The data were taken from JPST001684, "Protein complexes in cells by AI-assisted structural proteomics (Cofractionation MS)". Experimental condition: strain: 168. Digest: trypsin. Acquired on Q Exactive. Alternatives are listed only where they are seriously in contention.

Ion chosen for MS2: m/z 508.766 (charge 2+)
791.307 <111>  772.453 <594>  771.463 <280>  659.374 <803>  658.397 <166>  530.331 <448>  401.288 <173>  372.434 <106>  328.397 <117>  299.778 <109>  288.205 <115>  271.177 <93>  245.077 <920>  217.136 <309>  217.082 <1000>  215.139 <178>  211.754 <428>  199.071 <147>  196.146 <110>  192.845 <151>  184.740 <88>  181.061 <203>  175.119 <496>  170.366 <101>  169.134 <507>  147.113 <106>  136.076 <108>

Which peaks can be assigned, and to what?
175.119 [y1+], 217.082 [a2+], 245.077 [b2+], 271.177 [y2-NH3+], 288.205 [y2+], 401.288 [y3+], 530.331 [y4+], 659.374 [y5+], 772.453 [y6+]

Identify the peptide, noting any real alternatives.
  DELEELLR [confident, 99%]

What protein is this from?
Protein-arginine-phosphatase (ywlE, P39155), residues 132 to 139.

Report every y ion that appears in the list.
y1, y2, y3, y4, y5 and y6.

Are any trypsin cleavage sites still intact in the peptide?
Missed sites: 0.

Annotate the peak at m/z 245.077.
The peak at m/z 245.077 is assigned to b2+, which represents the first 2 residues (DE), charge 1+.